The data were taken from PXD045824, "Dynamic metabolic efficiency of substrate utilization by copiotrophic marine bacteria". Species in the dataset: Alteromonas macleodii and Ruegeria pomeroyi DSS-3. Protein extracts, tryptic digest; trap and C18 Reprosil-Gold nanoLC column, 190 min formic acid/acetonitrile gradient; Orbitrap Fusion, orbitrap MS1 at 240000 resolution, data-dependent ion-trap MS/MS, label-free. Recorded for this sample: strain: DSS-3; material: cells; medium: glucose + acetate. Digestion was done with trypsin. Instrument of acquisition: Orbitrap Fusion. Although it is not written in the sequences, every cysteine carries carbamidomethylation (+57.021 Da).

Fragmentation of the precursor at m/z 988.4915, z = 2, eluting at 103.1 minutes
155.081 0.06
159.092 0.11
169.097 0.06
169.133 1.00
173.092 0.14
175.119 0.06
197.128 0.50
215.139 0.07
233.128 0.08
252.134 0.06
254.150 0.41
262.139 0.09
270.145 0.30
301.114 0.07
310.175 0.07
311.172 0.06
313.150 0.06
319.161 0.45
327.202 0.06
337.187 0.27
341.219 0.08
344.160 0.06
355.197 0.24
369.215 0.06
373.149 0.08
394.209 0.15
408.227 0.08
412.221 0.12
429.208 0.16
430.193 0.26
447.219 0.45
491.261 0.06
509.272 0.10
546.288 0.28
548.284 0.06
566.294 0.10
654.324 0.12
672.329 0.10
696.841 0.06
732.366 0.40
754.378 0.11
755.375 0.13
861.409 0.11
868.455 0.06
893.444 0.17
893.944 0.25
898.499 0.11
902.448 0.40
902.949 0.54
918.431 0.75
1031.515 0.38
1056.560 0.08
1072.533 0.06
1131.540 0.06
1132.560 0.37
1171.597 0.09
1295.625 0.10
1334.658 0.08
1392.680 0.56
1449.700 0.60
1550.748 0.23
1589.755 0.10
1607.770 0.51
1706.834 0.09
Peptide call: TAPVGTGPYTLGEWVQGDK
Certainty: very high, 99%
Matched intensity: 85%
Bonds covered: 16 of 18
Source protein: Peptide/opine/nickel uptake family ABC transporter, periplasmic substrate-binding protein (SPO0101, Q5LWP6)
Species: Ruegeria pomeroyi
Precursor neutral mass: 1974.968 Da
Residues the ladder does not order: T1-A2, D18-K19
Peak labels:
- int(PV-CO), 169.133
- y8, 918.431
- y13, 1449.700
- y12, 1392.680
- y17²⁺ M+1, 902.949
- y15, 1607.770
- int(PV), 197.128
- y3, 319.161
- y4, 447.219
- int(PVG), 254.150
- y17²⁺, 902.448
- y6, 732.366
- y9, 1031.515
- y10, 1132.560
- b3, 270.145
- y5, 546.288
- y4-NH3, 430.193
- y17-NH3²⁺, 893.944
- int(PVGT), 355.197
- y14, 1550.748
- y17-H2O²⁺, 893.444
- y4-H2O, 429.208
- b2, 173.092
- int(PVGTG), 412.221
- Imm-W, 159.092
- y7, 861.409
- y15-H2O, 1589.755
- b6-H2O, 509.272
- y11, 1295.625
- b7-H2O, 566.294
- y16, 1706.834
- y2, 262.139
- a4, 341.219
- b5-H2O, 408.227
- int(GEW), 373.149
- int(TL), 215.139
- int(QGD), 301.114
- int(AP), 169.097
- b3-H2O, 252.134
- b2-H2O, 155.081
- int(GTGP), 313.150
- b4, 369.215
- y12²⁺, 696.841
Looks chimeric with: EIVDDAYDSAPELIEAAR (2+), giving y1 175.119, y8 898.499, y10 1056.560, y11 1171.597, y12 1334.658